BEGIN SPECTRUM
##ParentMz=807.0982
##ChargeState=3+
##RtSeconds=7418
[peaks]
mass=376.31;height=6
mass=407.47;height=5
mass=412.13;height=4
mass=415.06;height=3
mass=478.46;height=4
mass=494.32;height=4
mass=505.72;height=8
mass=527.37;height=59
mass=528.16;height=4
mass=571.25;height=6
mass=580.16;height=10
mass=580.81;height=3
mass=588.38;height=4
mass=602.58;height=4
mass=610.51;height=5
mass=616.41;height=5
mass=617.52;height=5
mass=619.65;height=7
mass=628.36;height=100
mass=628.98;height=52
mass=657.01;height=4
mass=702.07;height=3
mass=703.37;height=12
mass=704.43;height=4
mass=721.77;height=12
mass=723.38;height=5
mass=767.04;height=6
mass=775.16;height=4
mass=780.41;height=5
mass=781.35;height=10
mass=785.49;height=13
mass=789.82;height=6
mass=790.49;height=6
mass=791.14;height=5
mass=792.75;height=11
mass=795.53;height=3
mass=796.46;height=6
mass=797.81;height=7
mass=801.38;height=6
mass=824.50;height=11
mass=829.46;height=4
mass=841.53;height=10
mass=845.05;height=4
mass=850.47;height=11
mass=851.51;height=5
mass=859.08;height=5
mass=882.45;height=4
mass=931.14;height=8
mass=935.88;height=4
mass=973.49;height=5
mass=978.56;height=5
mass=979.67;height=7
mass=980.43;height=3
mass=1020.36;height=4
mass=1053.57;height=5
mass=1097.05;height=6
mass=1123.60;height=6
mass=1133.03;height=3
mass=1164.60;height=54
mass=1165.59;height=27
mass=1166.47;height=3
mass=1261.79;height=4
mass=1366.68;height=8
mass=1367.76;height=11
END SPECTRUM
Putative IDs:
1. [+229.1629]-RLQITPDSN[+0.9840]GEQFSSLIQR - very strong, 98%
Monoisotopic mass: 2418.2706 Da; Precursor mass error: +0.9 ppm; Bonds covered: 8 of 18; Source protein: E3 ubiquitin-protein ligase NEDD4-like (NEDD4L, Q96PU5); Residues: 314-332; Species: Homo sapiens; Neutral mass: 2418.273 Da
Labelled peaks:
mz,ion
527.37,b7 2+
616.41,y5
628.36,b9 2+
657.01,b10 2+
703.37,y6
704.43,y6 isotope
721.77,b11 2+
781.35,y14-NH3 2+ or y14-H2O 2+
785.49,b12 2+
789.82,y14 2+
824.50,b5-NH3
841.53,b5
850.47,y7
851.51,y7 isotope
859.08,b13 2+
978.56,y8
1053.57,b7
1164.60,y10
1165.59,y10 isotope
1366.68,y12

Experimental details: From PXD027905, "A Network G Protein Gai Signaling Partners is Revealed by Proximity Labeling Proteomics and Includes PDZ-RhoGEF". The sample derives from Homo sapiens. enzyme=trypsin. These are CID spectra acquired on Orbitrap Fusion. Fragment masses are of low resolution, good to about 0.5 m/z.